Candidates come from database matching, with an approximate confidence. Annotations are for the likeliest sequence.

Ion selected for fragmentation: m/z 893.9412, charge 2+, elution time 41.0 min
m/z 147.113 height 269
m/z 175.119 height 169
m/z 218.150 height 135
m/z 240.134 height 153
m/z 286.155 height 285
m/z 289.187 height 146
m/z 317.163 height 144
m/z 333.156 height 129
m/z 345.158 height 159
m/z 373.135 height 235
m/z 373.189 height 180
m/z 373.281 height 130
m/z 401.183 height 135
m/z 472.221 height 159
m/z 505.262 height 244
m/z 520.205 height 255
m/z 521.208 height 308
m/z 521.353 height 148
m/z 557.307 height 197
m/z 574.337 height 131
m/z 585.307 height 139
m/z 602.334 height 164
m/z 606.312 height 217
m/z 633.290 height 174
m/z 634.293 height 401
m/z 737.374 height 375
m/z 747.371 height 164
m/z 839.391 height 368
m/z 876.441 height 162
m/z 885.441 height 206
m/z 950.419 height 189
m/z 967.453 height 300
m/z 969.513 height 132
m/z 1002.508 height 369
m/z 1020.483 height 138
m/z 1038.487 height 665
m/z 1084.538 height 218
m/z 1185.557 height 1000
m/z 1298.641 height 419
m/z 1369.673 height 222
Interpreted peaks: 1185.557: y11 | 1038.487: y10 | 1298.641: y12 | 839.391: y8 | 967.453: y9 | 286.155: b2-H2O | 147.113: y1 | 505.262: y5 | 950.419: y9-NH3 | 602.334: b5 | 472.221: b4-NH3 | 289.187: y3 | 585.307: b5-NH3 | 1020.483: y10-H2O | 218.150: y2 | 401.183: b3-NH3 | 574.337: a5 | 333.156: int FNA
First choice: [Formyl]-KFNALFAQGNYSEAAK, 80%; else K[Formyl]FNALFAQGNYSEAAK, 5%
Protein's organism: Homo sapiens

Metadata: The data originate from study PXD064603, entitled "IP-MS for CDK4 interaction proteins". This one is from Homo sapiens. Sample details: strain: HEK-293T; material: cells; genotype: Flag-CDK4 overexpression; treatment: anti-Flag immunoprecipitation; time: 48 h after transfection; extract: Flag M2-agarose pull-down, SDS-PAGE. Proteolytic enzyme: trypsin. Instrument and fragmentation method: Orbitrap Fusion Lumos, HCD.